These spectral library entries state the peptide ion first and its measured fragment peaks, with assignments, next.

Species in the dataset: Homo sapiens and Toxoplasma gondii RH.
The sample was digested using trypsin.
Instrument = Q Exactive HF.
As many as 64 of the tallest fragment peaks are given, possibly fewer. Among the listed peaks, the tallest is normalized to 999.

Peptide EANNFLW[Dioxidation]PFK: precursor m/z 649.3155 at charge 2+
<pre>
120.08 93 [F immonium]
136.08 81
147.11 67 [y1]
173.09 54 [a2]
175.12 79
215.14 52
217.13 64 [int. PF-CO]
242.15 90
245.13 72 [int. PF]
294.18 97 [y2]
297.12 73 [b3-H2O]
332.16 93 [int. LW[Dioxidation]]
366.14 107
376.16 53 [int. NNF]
383.17 66
391.23 822 [y3]
394.14 133
411.16 136 [b4-H2O]
440.24 450
496.19 102
498.24 91
513.21 148
530.23 97
541.20 57
555.26 171
558.23 208 [b5-H2O]
584.22 82
592.28 650 [y4-NH3]
609.30 555 [y4]
618.34 86
627.39 193
661.32 80
668.35 372
671.31 59 [b6-H2O]
696.33 106
702.36 124
706.44 313
711.30 54
719.37 198
722.39 999 [y5]
731.41 211
736.38 59
738.38 69
769.33 59
783.37 667
809.40 74
816.43 67
818.47 103
825.39 124
831.45 59
842.40 159
845.47 164
869.46 702 [y6]
879.44 184
882.45 546
889.50 381
896.45 186
958.55 278
966.48 157 [y7-NH3]
983.50 521 [y7]
994.52 635
1004.50 171
1071.63 281
1097.54 508 [y8]
</pre>
Certainty: 90%